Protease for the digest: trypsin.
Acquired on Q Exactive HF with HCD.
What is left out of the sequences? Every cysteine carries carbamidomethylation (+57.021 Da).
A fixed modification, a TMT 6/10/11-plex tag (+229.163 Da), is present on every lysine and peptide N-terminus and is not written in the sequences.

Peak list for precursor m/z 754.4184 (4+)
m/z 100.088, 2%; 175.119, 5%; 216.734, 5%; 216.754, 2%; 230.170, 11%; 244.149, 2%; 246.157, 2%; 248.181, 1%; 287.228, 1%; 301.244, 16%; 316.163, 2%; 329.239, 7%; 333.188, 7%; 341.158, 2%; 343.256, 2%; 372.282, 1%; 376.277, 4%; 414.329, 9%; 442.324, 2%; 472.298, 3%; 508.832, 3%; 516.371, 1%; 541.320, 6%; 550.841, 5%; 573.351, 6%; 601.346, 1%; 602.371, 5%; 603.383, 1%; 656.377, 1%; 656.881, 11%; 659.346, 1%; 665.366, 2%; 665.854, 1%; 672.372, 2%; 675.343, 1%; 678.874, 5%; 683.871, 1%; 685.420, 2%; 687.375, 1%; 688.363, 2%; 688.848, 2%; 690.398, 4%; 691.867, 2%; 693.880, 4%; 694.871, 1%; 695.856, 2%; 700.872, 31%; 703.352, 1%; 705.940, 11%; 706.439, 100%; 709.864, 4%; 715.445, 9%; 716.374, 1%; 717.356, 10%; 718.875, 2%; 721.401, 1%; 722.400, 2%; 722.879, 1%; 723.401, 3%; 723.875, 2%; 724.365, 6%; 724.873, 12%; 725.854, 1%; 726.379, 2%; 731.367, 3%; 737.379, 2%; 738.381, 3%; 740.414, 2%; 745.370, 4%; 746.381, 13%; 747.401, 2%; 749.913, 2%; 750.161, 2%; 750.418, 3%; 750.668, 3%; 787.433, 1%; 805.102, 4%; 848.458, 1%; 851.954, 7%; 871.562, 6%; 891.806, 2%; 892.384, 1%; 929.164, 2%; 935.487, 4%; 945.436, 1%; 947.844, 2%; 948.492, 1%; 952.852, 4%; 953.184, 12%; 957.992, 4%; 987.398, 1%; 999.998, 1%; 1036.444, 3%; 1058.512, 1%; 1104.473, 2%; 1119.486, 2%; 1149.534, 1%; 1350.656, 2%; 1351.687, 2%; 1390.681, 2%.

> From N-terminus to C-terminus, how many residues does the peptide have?
The peptide is 19 residues long.

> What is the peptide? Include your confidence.
LEEAAKPDEQGQDEGKPEK - firm, 99%

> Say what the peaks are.
cleaved tag 230.170, b1 343.256, y1 376.277, b2 472.298, y5++ 508.832, b6++ 550.841, y6++ 573.351, b3 601.346, y3 602.371, b8++ 656.881, b4 672.372, b9++ 721.401, y9++ 723.401, parent-H2O++++ 749.913, parent-NH3++++ 750.161, parent-NH3++++ isotope 750.418, parent-NH3++++ 2nd isotope 750.668, y10++ 787.433, b16+++ 805.102, y17+++ 848.458, y11++ 851.954, b13++ 935.487, y13++ 957.992, b14++ 999.998

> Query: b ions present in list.
b1, b2, b3, b4, b6, b8, b9, b13, b14 and b16.

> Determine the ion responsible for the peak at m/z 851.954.
Identity of m/z 851.954: y11++ - the last 11 residues (EQGQDEGKPEK), charge 2+.